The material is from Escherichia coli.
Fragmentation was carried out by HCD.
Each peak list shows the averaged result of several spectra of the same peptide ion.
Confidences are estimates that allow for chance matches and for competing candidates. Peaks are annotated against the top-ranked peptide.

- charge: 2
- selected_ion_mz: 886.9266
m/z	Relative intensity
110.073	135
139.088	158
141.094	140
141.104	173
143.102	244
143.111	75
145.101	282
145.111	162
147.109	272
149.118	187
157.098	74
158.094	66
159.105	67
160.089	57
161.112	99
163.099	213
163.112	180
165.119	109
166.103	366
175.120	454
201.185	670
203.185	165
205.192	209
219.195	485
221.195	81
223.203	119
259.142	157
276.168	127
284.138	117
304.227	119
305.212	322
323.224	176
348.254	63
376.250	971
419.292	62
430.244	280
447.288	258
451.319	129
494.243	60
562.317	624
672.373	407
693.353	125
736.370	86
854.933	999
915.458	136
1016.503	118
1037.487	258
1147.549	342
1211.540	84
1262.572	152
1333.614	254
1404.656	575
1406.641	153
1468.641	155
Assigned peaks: 175.120 = y1 +R | 276.168 = y2 +T | 494.243 = y4 +AM(ox) | 736.370 = y6 +IE | 1211.540 = y11 | 376.250 = b1 +(itraq8)-A | 447.288 = b2 +A | 562.317 = b3 +D | 693.353 = b4 +M | 1037.487 = b8 | 158.094 = y1-NH3 | 259.142 = y2-NH3 | 430.244 = y4-CH4SO | 672.373 = y6-CH4SO | 915.458 = y9-CH4SO | 1016.503 = y10-CH4SO | 1147.549 = y11-CH4SO | 1262.572 = y12-CH4SO | 1333.614 = y13-CH4SO | 348.254 = a1 | 419.292 = a2 | 854.933 = precursor-CH4SO²⁺ | 305.212 = cleaved tag
Ranking:
1. (itraq8)-AADMTGADIEAM(ox)TR (confidence 0.99)
Modified residues: an iTRAQ 8-plex tag on the N-terminus and oxidation on M12
Chemical formula: C64[13C]7H121N20[15N]O27S2
Calculated mass: 1771.8387 Da
Matched intensity: 51%
Bonds covered: 8 of 13
Protein's organism: Escherichia coli